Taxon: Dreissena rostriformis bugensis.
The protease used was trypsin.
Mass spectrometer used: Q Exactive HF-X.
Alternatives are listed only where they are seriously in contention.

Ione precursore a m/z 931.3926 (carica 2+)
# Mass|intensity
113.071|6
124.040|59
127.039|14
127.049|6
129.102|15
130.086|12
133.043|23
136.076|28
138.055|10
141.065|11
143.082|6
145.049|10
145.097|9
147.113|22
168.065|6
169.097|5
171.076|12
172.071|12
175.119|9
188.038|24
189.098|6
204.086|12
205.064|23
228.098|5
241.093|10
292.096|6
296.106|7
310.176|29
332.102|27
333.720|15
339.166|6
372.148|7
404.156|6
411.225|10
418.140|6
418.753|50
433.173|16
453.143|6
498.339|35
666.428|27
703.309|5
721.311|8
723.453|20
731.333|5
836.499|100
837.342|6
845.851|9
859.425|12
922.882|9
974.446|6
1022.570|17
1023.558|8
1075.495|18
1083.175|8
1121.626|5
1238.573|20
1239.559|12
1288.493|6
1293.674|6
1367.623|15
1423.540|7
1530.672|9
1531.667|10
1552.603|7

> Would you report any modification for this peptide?
Yes. The peptide carries the following: carbamidomethylation on C3.

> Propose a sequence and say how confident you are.
GNC[+57.0215]YEYTDREYTYK
Confidence: 99%
Alternatives: none

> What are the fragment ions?
- y1, 147.113
- y2, 310.176
- y3, 411.225
- y6, 859.425
- y7, 974.446
- y8, 1075.495
- y9, 1238.573
- y10, 1367.623
- y11, 1530.672
- y12^2+, 845.851
- b2, 172.071
- b3, 332.102
- b10, 1288.493
- b12, 1552.603
- y1-18, 129.102
- y1-17, 130.086
- y12-17^2+, 837.342
- prec-17^2+, 922.882
- int C[+57.0215]YE, 453.143
- imm. C(cam), 133.043
- imm. Y, 136.076
- y11 isotope, 1531.667